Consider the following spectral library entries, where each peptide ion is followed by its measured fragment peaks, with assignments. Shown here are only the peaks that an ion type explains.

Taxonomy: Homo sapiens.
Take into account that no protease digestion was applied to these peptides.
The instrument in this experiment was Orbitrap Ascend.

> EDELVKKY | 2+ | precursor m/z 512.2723
[136.076 100] <imm(Y)>
[182.081 64] <y1>
[217.082 17] <a2>
[227.067 21] <b2-H2O>
[245.077 13] <b2>
[310.176 22] <y2>
[356.110 13] <b3-H2O>
[374.120 12] <b3>
[438.273 26] <y3>
[469.193 22] <b4-H2O>
[537.340 23] <y4>
[650.425 21] <y5>
[761.456 19] <y6-H2O>
[779.463 10] <y6>
[842.463 16] <b7>
[894.501 37] <y7>
ID confidence: very high